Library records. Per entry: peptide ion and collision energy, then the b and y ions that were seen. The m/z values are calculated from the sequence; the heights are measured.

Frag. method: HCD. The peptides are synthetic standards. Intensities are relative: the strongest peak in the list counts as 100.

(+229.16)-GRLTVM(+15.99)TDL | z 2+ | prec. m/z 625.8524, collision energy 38
247.129	36	y2+
329.216	14	b4++
348.177	11	y3+
378.750	21	b5++
443.293	11	b2+
452.268	18	b6++
502.792	7	b7++
560.305	100	b8++
657.424	7	b4+
756.493	11	b5+

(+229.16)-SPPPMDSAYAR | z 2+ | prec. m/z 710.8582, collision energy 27
175.119	13	y1+
246.156	1	y2+
317.202	100	b1+
414.255	2	b2+
455.708	4	y8++
480.257	1	y4+
504.234	18	y9++
552.761	47	y10++
567.289	42	y5+
682.315	1	y6+
739.401	1	b5+
854.428	16	b6+
910.409	5	y8+
1007.461	6	y9+
1012.497	4	b8+
1104.514	35	y10+
1175.560	2	b9+
1246.598	2	b10+

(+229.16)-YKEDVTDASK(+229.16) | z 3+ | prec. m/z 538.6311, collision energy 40
261.168	3	b2++
325.689	4	b3++
376.276	56	y1+
383.203	12	b4++
463.308	98	y2+
521.328	46	b2+
534.345	85	y3+
649.372	61	y4+
650.371	41	b3+
750.419	44	y5+
765.398	100	b4+
849.488	4	y6+
864.466	5	b5+
965.514	2	b6+
1080.541	1	b7+

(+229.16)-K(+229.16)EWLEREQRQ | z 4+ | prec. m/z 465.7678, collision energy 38
147.076	13	y1+
294.218	14	b1++
303.178	16	y2+
358.694	13	y5++
358.739	51	b2++
431.236	21	y3+
434.264	100	b6+++
451.779	63	b3++
477.278	11	b7+++
479.757	4	y7++
508.321	21	b4++
519.964	22	b8+++
560.279	11	y4+
571.998	5	b9+++
572.842	16	b5++
715.414	3	b7++

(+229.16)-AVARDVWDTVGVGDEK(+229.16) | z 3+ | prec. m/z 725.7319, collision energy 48
301.207	100	b1+
314.211	24	b4++
371.724	94	b5++
376.276	71	y1+
400.276	79	b2+
421.258	9	b6++
471.313	45	b3+
505.318	67	y2+
514.298	9	b7++
571.811	68	b8++
620.345	10	y3+
622.335	10	b9++
627.414	7	b4+
671.869	2	b10++
677.367	33	y4+
742.441	15	b5+
776.435	6	y5+
833.457	15	y6+
841.509	4	b6+
932.525	2	y7+
1027.589	2	b7+
1033.573	1	y8+
1142.616	21	b8+
1243.663	2	b9+
1399.753	1	b11+

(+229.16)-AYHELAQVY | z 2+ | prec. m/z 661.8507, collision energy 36
182.081	5	y1+
281.150	2	y2+
301.207	4	b1+
365.690	100	b4++
422.232	51	b5++
457.750	34	b6++
464.271	14	b2+
521.780	11	b7++
601.330	17	b3+
730.372	19	b4+
843.456	8	b5+
914.493	9	b6+
1042.552	2	b7+

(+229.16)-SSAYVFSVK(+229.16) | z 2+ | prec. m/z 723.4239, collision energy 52
317.202	64	b1+
376.276	15	y1+
404.234	100	b2+
475.271	97	b3+
475.344	6	y2+
562.376	4	y3+
638.335	42	b4+
737.403	9	b5+
884.472	1	b6+

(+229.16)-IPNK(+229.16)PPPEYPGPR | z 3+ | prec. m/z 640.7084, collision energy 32
175.119	4	y1+
272.172	1	y2+
343.254	69	b1+
426.246	6	y4+
456.308	48	b4++
456.732	5	y8++
504.834	7	b5++
505.259	6	y9++
553.360	1	b6++
554.350	3	b3+
589.309	30	y5+
666.408	32	b8++
683.888	5	y10++
740.909	3	y11++
747.940	15	b9++
789.435	100	y12++
815.405	9	y7+
824.977	4	b11++
873.503	3	b12++
911.608	5	b4+
912.457	14	y8+
1009.510	33	y9+

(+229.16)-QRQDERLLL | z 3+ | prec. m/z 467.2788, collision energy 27
132.102	23	y1+
245.186	5	y2+
257.669	24	b2++
321.698	8	b3++
358.229	2	b1+
379.211	100	b4++
443.733	11	b5++
514.371	5	y4+
521.783	5	b6++
634.867	5	b8++
643.414	39	y5+
758.441	6	y6+
886.499	6	y7+